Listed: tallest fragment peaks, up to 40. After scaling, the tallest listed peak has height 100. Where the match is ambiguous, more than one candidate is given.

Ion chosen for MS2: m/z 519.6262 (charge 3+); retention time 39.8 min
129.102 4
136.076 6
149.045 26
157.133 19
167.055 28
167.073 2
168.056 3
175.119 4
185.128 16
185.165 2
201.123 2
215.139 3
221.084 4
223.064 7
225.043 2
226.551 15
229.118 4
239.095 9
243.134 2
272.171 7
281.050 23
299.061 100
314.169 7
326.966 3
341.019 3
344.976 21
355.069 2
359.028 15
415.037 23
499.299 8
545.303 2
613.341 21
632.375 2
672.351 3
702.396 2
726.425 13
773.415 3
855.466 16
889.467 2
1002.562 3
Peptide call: AGVVEVLEQGNVSKK
Conf.: uncertain
Marked peaks:
129.10  y1-H2O
1002.56  y9
632.38  y6
889.47  y8
Probable second peptide in the scan: ALEINGAVPR/2 at m/z 520.30, with y1 175.12, b2 185.13, y2 272.17, b3 314.17, y5 499.30, y6 613.34, y7 726.43, y8 855.47

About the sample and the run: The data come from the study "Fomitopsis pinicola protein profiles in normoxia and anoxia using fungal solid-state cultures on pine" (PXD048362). Organism(s): Fomitopsis pinicola. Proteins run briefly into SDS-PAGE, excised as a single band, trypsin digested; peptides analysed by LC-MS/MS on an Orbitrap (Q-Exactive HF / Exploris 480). Enzyme: trypsin. The mass spectrometer was Orbitrap Exploris 480.